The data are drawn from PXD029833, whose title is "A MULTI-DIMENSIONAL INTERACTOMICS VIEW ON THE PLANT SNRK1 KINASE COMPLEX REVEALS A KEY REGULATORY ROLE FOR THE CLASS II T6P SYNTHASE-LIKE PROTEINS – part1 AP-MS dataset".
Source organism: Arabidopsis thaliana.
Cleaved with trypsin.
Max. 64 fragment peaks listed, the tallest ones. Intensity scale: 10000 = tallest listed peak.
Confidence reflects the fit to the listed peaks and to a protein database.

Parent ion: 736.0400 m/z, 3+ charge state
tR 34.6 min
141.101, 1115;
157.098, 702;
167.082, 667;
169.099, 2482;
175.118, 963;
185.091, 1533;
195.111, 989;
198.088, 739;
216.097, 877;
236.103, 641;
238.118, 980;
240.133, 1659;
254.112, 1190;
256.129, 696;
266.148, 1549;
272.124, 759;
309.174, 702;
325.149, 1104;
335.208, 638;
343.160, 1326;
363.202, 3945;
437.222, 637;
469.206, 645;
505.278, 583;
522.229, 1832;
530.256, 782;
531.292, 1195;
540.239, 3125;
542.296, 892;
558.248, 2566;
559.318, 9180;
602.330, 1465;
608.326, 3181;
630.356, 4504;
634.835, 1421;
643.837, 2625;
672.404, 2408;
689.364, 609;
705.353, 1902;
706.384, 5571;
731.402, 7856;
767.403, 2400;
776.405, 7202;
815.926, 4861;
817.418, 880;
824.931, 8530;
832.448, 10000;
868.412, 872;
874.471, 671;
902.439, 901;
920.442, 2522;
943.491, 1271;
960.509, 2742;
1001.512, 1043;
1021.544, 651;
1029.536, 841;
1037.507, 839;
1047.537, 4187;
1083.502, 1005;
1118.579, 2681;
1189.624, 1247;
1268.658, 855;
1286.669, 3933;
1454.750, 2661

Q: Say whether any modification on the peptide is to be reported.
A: None.

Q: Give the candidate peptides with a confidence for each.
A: GSAPSSAPPPAPAASQTTAPSVTR 99%

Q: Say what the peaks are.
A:
* 175.118 = y1
* 559.318 = y5
* 630.356 = y6
* 731.402 = y7
* 832.448 = y8
* 960.509 = y9
* 1047.537 = y10
* 1118.579 = y11
* 1189.624 = y12
* 1286.669 = y13
* 643.837 = y13²⁺
* 1454.750 = y15
* 776.405 = y16²⁺
* 824.931 = y17²⁺
* 216.097 = b3
* 558.248 = b7
* 920.442 = b11
* 542.296 = y5-NH3
* 943.491 = y9-NH3
* 1029.536 = y10-H2O
* 1268.658 = y13-H2O
* 634.835 = y13-H2O²⁺
* 767.403 = y16-H2O²⁺
* 815.926 = y17-H2O²⁺
* 198.088 = b3-H2O
* 469.206 = b6-H2O
* 540.239 = b7-H2O
* 902.439 = b11-H2O
* 530.256 = a7
* 157.098 = int(PS-CO)
* 167.082 = int(PS-H2O)
* 185.091 = int(PS)
* 195.111 = int(PP)
* 238.118 = int(SAP-H2O)
* 240.133 = int(APA)
* 254.112 = int(PSS-H2O)
* 256.129 = int(SAP)
* 266.148 = int(APP)
* 272.124 = int(PSS)
* 343.160 = int(SAPS)
* 363.202 = int(APPP)
* 505.278 = int(PPAPAA)
* 531.292 = int(PPPAPA)